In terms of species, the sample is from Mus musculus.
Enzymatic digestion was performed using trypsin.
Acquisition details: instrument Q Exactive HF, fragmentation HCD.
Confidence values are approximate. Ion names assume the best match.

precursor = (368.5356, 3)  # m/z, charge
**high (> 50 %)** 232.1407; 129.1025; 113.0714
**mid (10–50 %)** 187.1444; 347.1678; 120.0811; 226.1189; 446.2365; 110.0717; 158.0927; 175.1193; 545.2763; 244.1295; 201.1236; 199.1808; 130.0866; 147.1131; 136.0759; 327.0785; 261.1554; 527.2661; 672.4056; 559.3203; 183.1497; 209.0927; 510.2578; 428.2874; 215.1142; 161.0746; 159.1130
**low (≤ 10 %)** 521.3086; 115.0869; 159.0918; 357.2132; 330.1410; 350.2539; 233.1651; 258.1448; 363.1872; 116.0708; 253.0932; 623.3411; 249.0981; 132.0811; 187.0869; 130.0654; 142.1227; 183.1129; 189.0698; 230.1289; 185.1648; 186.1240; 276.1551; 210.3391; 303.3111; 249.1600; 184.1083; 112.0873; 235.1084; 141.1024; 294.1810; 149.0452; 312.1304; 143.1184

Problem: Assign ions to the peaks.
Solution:
  175.1193 y1 +R
  232.1407 y2 +G
  347.1678 y3 +D
  446.2365 y4 +V
  559.3203 y5 +I
  672.4056 y6 +L
  189.0698 b2 +GM
  545.2763 b5 +DKL
  158.0927 y1-NH3
  215.1142 y2-NH3
  330.1410 y3-NH3
  527.2661 b5-H2O
  161.0746 a2
  357.2132 DKL internal
  112.0873 immonium R-NH3

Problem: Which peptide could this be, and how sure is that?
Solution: GMDKLIVDGR [near certain, 99%]

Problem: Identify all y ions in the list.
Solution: y1, y2, y3, y4, y5 and y6.

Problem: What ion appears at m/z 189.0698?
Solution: m/z 189.0698, ion b2, the first 2 residues (GM), charge 1+.

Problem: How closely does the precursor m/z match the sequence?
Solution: Compared with the calculated m/z (368.5341), the error amounts to +4.1 ppm.

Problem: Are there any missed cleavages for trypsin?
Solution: 1 missed: after K4.